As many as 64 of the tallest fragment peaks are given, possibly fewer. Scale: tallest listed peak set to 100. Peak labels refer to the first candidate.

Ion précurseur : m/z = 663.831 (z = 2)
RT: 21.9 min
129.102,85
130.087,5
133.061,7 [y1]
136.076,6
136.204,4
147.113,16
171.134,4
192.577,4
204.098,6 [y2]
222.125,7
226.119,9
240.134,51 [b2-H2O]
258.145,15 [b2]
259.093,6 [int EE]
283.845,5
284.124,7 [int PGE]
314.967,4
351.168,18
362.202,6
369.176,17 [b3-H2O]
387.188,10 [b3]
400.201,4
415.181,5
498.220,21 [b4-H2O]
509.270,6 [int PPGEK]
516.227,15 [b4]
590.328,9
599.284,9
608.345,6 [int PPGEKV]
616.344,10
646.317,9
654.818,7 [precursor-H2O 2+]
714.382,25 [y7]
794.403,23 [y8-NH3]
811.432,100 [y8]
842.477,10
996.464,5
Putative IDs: {"EKEEPPGEKVAN": 0.99}
Mods: none
Formula: C56H91N15O22
Backbone bonds with an ion: 6 of 11
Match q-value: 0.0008
Protein: Mitochondrial inner membrane m-AAA protease component AFG3L2 (AFG3L2, Q9Y4W6)
Taxon: Homo sapiens
Neutral mass: 1325.647 Da
Stretches of unproven order: E1-K2, P6-V10

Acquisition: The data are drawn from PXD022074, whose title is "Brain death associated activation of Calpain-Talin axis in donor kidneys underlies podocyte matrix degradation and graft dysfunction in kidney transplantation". The sample analysed here came from Homo sapiens. Recorded for this sample: run type: fraction series; material: kidney cortex biopsy, pooled; fraction: gel slice 10. Proteolysis was carried out with trypsin. Instrument = Q Exactive HF.